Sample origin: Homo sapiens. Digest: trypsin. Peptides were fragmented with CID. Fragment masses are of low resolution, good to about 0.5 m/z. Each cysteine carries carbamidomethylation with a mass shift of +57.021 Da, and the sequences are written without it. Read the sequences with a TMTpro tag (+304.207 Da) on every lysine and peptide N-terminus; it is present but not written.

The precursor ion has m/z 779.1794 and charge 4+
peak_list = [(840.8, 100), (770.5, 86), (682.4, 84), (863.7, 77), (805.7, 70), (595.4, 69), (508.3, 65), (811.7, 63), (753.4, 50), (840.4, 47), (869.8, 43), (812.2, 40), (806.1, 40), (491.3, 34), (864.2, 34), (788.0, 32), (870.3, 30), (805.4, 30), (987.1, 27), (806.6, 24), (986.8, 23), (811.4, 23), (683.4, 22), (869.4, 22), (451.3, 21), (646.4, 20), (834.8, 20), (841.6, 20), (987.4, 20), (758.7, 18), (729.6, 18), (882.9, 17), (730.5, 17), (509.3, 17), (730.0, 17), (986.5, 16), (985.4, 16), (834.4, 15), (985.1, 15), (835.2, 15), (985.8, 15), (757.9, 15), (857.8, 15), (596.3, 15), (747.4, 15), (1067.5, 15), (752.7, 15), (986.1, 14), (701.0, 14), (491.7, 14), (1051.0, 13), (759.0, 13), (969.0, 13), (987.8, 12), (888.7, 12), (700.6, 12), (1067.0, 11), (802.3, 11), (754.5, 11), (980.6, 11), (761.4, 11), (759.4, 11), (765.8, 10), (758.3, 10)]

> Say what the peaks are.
{"y(1)": 451.3, "y(2)": 508.3, "y(3)": 595.4, "y(4)": 682.4, "y(5)": 753.4, "y(6)": 840.4, "y(18) 2+": 1067.5, "b(12) 2+": 969.0, "b(13) 2+": 1051.0, "b(16) 3+": 788.0, "b(17) 3+": 811.7, "b(19) 3+": 869.8, "b(3) 2+ or y(2)-NH3": 491.3, "y(2) 13C": 509.3, "y(3) 13C": 596.3, "y(4) 13C": 683.4, "y(5) 13C": 754.5}

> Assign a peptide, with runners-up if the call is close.
KEDLFGRPSQGLYSSSASSGK
Certainty: firm

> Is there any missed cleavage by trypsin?
Number missed: 1, directly after K1.